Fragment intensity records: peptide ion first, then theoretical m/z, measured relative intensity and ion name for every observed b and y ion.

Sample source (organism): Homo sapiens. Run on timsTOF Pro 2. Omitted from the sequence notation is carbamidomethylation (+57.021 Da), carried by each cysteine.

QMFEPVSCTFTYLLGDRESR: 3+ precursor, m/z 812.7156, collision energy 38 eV
260.106 47 b2
262.151 62 y2
360.175 100 y6^2
407.175 58 b3
536.217 96 b4
547.295 38 y4
719.343 28 y6
729.373 66 y12^2
809.388 77 y13^2
852.904 36 y14^2
950.965 75 y16^2
1015.486 79 y17^2
1089.020 96 y18^2
1154.541 70 y19^2

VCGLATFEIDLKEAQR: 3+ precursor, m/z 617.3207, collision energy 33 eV
317.128 40 b3
501.249 13 b5
503.257 51 y4
551.299 41 y9^2
602.297 41 b6
631.352 35 y5
675.357 44 y11^2
710.875 51 y12^2
744.436 15 y6
749.365 58 b7
767.417 35 y13^2
795.928 100 y14^2
859.463 50 y7
875.943 83 y15^2
878.408 23 b8
972.547 73 y8
1101.590 35 y9
1248.658 28 y10
1349.706 45 y11
1420.743 35 y12

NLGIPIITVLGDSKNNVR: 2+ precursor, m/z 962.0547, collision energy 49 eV
228.134 58 b2
285.156 100 b3
398.240 42 b4
495.293 60 b5
502.273 67 y4
608.377 91 b6
717.400 66 y6
721.461 73 b7
822.508 46 b8
832.427 36 y7
889.449 79 y8
1002.533 46 y9
1034.661 25 b10
1101.601 25 y10
1202.649 21 y11
1315.733 60 y12
1428.817 59 y13
1525.870 53 y14

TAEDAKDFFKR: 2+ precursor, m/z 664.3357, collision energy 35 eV
303.214 100 y2
488.199 68 b5
597.351 95 y4
616.294 58 b6
712.378 68 y5
840.473 65 y6
911.510 79 y7
1025.457 82 b9
1155.579 52 y9

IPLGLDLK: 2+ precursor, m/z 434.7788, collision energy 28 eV
211.144 37 b2
260.197 68 y2
375.224 55 y3
381.250 68 b4
488.308 33 y4
545.329 97 y5
609.361 42 b6
658.413 100 y6
755.466 54 y7

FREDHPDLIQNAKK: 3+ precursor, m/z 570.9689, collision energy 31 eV
275.208 84 y2
343.156 44 b5^2
449.196 51 b7^2
460.288 45 y4
505.738 39 b8^2
513.801 100 y9^2
548.246 59 b4
562.280 53 b9^2
588.346 41 y5
626.309 47 b10^2
639.844 31 y11^2
683.331 52 b11^2
685.305 60 b5
701.430 35 y6
718.849 50 b12^2
782.416 38 y13^2
782.897 45 b13^2
814.515 24 y7
897.385 58 b7
929.541 54 y8
1010.469 36 b8
1026.594 61 y9
1123.553 12 b9

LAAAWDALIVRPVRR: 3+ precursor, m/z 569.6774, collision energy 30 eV
256.166 30 b3
327.203 18 b4
448.301 33 y7^2
513.282 16 b5
527.341 59 y4
540.362 69 y9^2
597.875 100 y10^2
628.309 17 b6
690.915 72 y11^2
726.433 28 y12^2
761.952 56 y13^2
797.470 43 y14^2
1008.679 15 y8

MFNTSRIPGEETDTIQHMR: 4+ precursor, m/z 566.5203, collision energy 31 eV
443.218 79 y3
501.245 82 y8^2
571.277 89 y4
684.361 51 y5
707.325 66 y12^2
785.409 57 y6
850.424 70 b7
885.434 100 y15^2
900.436 79 y7
935.957 99 y16^2
1001.483 29 y8
1004.498 85 b9

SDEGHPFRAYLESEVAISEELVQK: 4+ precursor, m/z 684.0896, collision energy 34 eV
374.240 49 y3
487.324 60 y4
616.366 46 y5
701.823 90 b12^2
745.339 66 b13^2
745.409 48 y6
809.860 100 b14^2
832.441 68 y7
859.394 61 b15^2
894.913 69 b16^2
926.411 45 b8
945.525 50 y8
997.449 35 b9
1016.562 38 y9
1059.492 24 b19^2
1115.631 23 y10
1124.014 46 b20^2
1273.596 42 b11